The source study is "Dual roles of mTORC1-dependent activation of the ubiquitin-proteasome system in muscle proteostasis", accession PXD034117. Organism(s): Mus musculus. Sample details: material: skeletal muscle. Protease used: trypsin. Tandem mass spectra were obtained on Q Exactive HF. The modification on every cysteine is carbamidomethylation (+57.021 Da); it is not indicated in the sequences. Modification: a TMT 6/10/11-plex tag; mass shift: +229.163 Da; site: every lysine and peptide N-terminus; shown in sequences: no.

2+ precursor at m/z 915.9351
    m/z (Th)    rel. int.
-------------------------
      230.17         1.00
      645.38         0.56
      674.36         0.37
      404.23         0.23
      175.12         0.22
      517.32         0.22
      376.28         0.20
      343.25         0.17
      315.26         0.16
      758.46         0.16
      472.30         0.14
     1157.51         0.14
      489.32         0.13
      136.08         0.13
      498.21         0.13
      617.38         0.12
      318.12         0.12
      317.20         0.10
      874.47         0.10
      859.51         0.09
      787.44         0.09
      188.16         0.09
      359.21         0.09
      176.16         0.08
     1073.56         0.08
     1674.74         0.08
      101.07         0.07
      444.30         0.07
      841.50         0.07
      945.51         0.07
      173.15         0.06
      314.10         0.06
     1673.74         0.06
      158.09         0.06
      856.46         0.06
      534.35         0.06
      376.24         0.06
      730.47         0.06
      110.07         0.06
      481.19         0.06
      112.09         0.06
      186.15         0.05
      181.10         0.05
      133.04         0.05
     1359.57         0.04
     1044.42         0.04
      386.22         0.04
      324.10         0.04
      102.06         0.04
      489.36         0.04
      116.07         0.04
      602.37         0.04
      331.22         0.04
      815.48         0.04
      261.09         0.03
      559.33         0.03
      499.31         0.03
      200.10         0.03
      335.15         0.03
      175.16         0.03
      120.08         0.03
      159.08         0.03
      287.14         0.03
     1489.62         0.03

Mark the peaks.
imm. Q = 101.07, imm. E = 102.06, imm. R-NH3 = 112.09, imm. C(cam) = 133.04, imm. Y = 136.08, y1-NH3 = 158.09, y1 = 175.12, intact tag = 230.17, int(SAQ) = 287.14, a1 = 315.26, y2-NH3 = 318.12, y2 = 335.15, b1 = 343.25, a2 = 444.30, b2 = 472.30, y3-NH3 = 481.19, y3 = 498.21, b3 = 559.33, b4 = 674.36, b5 = 787.44, b6-H2O = 856.46, b6 = 874.47, b7 = 945.51, y8 = 1044.42, b8 = 1073.56, y9 = 1157.51, y11 = 1359.57

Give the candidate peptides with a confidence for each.
LESDISAQMEYCR
Estimated confidence: very strong, 99%

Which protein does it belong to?
Fibrinogen beta chain (Fgb, Q8K0E8), residues 202 to 214.